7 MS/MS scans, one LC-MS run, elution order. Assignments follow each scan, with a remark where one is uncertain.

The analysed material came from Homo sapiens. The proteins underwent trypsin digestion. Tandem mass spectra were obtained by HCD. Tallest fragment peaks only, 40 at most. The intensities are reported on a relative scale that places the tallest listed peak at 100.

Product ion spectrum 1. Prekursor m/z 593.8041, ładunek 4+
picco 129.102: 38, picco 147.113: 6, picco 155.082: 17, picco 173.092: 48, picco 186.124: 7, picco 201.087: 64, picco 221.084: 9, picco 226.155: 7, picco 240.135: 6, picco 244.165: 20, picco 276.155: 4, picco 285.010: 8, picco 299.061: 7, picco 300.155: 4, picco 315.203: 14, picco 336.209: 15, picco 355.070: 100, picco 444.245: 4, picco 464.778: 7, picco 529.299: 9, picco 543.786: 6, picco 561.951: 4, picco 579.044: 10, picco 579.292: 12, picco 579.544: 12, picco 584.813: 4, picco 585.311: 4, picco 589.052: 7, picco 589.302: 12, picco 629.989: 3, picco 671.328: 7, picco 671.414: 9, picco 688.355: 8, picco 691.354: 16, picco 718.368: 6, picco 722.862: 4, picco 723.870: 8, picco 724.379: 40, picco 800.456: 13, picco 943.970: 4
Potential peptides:
1. AEVGKGEQKEEEEKEVKEAPK isolated at M+1 (90%)
Protein: Neurofilament medium polypeptide (NEFM, P07197); Species: Homo sapiens; Precursor neutral mass: 2371.187 Da (M+1 peak); Order taken from the database: A1-E2, G4-K5, G6-K9, V16-K17
Identified fragments: y(1)-H2O (129.102); y(1) (147.113); a(2) (173.092); internal-GK (186.124); b(2) (201.087); y(2)-H2O (226.155); y(2) (244.165); b(3) (300.155); y(3) (315.203); y(6)²⁺ (336.209); y(4) (444.245); y(8)²⁺ (464.778); y(9)²⁺ (529.299); y(10)-H2O²⁺ (584.813); y(10)-NH3²⁺ (585.311); parent-H2O⁴⁺ (589.052); parent-NH3⁴⁺ (589.302); y(6) (671.414); y(18)³⁺ (691.354); y(12)²⁺ (722.862); y(19)³⁺ (724.379); y(7) (800.456); y(16)²⁺ (943.970)

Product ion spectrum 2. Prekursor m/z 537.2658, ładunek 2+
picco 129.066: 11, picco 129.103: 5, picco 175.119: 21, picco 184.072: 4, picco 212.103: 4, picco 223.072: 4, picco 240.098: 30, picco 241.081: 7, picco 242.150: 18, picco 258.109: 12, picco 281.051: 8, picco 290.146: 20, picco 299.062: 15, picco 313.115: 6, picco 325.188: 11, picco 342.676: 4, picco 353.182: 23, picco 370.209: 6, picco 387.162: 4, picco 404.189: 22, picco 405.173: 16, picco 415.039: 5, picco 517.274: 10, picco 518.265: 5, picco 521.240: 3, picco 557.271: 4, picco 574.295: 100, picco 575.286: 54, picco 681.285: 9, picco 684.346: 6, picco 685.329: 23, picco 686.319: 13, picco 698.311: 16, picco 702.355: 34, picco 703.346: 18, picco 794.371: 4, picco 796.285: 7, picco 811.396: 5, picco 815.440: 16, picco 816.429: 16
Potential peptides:
1. EQLQ(+0.98)GLNDR (60%)
2. EQLQGLNDR isolated at M+1 (25%)
3. EQLQGLN(+0.98)DR (10%)
Precursor neutral mass: 1072.517 Da
Identified fragments for the leading candidate: y(1) (175.119); b(2)-H2O (240.098); b(2)-NH3 (241.081); internal-QL (242.150); b(2) (258.109); y(2) (290.146); b(3)-H2O (353.182); y(3)-NH3 (387.162); y(3) (404.189); y(4) (517.274); y(5)-NH3 (557.271); y(5) (574.295); y(6)-H2O (685.329); y(7) (816.429)

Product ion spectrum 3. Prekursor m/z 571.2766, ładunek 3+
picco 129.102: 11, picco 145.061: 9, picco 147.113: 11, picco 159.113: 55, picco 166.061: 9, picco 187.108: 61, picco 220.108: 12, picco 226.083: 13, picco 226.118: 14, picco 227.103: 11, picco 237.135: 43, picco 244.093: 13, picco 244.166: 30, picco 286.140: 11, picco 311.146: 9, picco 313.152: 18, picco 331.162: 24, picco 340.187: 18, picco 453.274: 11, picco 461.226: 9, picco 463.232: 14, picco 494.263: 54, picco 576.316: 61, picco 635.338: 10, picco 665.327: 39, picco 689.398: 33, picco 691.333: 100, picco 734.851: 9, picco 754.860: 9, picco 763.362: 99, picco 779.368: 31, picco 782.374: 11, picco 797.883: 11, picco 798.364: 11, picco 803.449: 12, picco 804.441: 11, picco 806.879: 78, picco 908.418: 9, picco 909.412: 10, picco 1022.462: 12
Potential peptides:
1. VHPEIINENGNPSYK isolated at M+1 (50%)
2. VHPEIIN(+0.98)ENGNPSYK (25%)
3. VHPEIINEN(+0.98)GNPSYK (10%)
Protein: Thioredoxin domain-containing protein 12 (TXNDC12, O95881); Species: Homo sapiens; Precursor neutral mass: 1710.808 Da (M+1 peak)
Identified fragments for the leading candidate: y(1)-H2O (129.102); y(1) (147.113); b(2) (237.135); internal-PEI (340.187); internal-PEII (453.274); b(4) (463.232); y(4) (494.263); b(5) (576.316); y(6) (665.327); b(6) (689.398); y(7) (779.368); y(14)-NH3²⁺ (797.883); b(7) (803.449); y(8) (908.418); y(9) (1022.462)

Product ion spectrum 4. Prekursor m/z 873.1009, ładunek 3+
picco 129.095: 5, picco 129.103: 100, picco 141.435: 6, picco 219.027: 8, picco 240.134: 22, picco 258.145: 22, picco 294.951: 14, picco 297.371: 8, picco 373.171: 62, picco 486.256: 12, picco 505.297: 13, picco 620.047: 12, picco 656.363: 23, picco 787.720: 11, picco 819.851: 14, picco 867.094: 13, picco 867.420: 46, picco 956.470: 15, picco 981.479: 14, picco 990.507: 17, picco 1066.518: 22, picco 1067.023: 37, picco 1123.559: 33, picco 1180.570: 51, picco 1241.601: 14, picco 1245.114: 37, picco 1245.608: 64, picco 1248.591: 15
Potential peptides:
1. KEDIAVNGEVEGKEEVEQETKEK (90%)
Protein: Neurofilament medium polypeptide (NEFM, P07197); Species: Homo sapiens; Precursor neutral mass: 2616.281 Da; Order taken from the database: A5-V6, N7-E9, V10-G12, V16-E19, T20-K23
Identified fragments: y(1)-H2O (129.103); b(2)-H2O (240.134); b(2) (258.145); b(3) (373.171); b(4) (486.256); y(4) (505.297); b(6) (656.363); parent-H2O³⁺ (867.094); parent-NH3³⁺ (867.420); b(9) (956.470); y(17)²⁺ (981.479); y(8) (990.507); y(19)²⁺ (1066.518); y(19)²⁺ M+1 (1067.023); y(21)²⁺ (1180.570); b(12) (1241.601); y(22)²⁺ (1245.114); y(22)²⁺ M+1 (1245.608); y(10) (1248.591)

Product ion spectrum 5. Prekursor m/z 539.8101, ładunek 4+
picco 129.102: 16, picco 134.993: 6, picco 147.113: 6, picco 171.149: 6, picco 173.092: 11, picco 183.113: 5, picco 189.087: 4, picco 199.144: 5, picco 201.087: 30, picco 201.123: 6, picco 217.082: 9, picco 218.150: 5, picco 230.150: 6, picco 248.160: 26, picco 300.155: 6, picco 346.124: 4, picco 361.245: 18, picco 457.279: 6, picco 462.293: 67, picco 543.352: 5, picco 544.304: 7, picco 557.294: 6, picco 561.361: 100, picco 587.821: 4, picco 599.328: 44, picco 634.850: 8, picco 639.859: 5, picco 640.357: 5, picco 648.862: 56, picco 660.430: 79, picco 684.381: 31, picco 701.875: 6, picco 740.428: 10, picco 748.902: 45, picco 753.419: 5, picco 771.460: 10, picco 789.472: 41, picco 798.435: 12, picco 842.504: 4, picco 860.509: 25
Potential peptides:
1. KKAESPVKEEAVAEVVTITK (99%)
Protein: Neurofilament medium polypeptide (NEFM, P07197); Species: Homo sapiens; Precursor neutral mass: 2155.211 Da; Order taken from the database: A3-E4, P6-V7, K8-A11
Identified fragments: b(2)²⁺ (129.102); y(1) (147.113); internal-VV-CO (171.149); internal-AE-CO (173.092); internal-VT-H2O (183.113); internal-ES-CO (189.087); internal-VV (199.144); internal-AE (201.087); internal-VT (201.123); internal-ES (217.082); y(2)-H2O (230.150); y(2) (248.160); internal-EAV (300.155); y(3) (361.245); b(4) (457.279); y(4) (462.293); y(5)-H2O (543.352); b(5) (544.304); y(5) (561.361); b(11)²⁺ (599.328); b(12)-H2O²⁺ (639.859); b(12)-H2O²⁺ M+1 (640.357); b(12)²⁺ (648.862); y(6) (660.430); b(13)²⁺ (684.381); b(7) (740.428); b(14)²⁺ (748.902); y(7)-H2O (771.460); y(7) (789.472); b(15)²⁺ (798.435); y(8)-H2O (842.504); y(8) (860.509)

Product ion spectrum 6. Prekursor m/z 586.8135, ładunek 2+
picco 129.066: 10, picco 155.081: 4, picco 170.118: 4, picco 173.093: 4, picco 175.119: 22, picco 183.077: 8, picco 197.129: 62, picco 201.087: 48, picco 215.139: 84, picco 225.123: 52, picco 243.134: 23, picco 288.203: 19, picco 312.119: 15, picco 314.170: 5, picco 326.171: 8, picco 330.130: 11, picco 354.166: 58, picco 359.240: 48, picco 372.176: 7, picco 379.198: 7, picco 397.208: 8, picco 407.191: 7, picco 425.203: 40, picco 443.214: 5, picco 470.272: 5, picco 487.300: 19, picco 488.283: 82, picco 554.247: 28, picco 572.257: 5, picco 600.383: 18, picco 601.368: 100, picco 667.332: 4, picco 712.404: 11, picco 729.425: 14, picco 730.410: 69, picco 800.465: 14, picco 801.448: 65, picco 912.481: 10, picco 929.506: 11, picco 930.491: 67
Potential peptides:
1. EIEAEIQ(+0.98)ALR (99%)
Protein: Neurofilament medium polypeptide (NEFM, P07197); Species: Homo sapiens; Precursor neutral mass: 1171.612 Da; Order taken from the database: E1-I2
Identified fragments: internal-EA-CO (173.093); y(1) (175.119); internal-EA-H2O (183.077); internal-EA (201.087); a(2) (215.139); b(2)-H2O (225.123); b(2) (243.134); y(2) (288.203); internal-EAE-H2O (312.119); internal-IEA (314.170); internal-EAE (330.130); b(3)-H2O (354.166); y(3) (359.240); b(3) (372.176); b(4)-H2O (425.203); b(4) (443.214); y(4)-H2O (470.272); y(4) (488.283); b(5)-H2O (554.247); b(5) (572.257); y(5) (601.368); b(6)-H2O (667.332); y(6)-H2O (712.404); y(6) (730.410); y(7) (801.448); y(8)-H2O (912.481); y(8) (930.491)

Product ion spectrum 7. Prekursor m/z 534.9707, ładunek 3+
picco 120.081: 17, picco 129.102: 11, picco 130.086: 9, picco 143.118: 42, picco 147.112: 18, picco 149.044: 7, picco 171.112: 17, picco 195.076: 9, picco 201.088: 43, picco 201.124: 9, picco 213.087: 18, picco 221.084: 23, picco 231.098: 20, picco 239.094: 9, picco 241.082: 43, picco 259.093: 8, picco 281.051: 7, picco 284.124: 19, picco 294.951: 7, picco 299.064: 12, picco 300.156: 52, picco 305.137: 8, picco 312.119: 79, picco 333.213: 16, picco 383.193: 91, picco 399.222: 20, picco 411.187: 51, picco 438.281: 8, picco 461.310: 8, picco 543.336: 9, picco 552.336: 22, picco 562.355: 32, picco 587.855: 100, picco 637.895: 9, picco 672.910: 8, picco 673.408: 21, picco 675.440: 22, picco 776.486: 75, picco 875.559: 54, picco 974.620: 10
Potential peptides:
1. EEAVAEVVTITKSVK (99%)
Protein: Neurofilament medium polypeptide (NEFM, P07197); Species: Homo sapiens; Precursor neutral mass: 1601.890 Da; Order taken from the database: A3-V4, S13-V14
Identified fragments: y(1)-H2O (129.102); y(1)-NH3 (130.086); internal-AV-CO (143.118); y(1) (147.112); internal-AV (171.112); internal-EA (201.088); internal-VT (201.124); a(2) (231.098); b(2)-H2O (241.082); b(2) (259.093); internal-EAV (300.156); b(3)-H2O (312.119); y(3) (333.213); internal-VAEV (399.222); b(4)-H2O (411.187); y(8)²⁺ (438.281); y(4) (461.310); y(10)-H2O²⁺ (543.336); y(10)²⁺ (552.336); y(5) (562.355); y(11)²⁺ (587.855); y(13)²⁺ (672.910); y(6) (675.440); y(7) (776.486); y(8) (875.559); y(9) (974.620)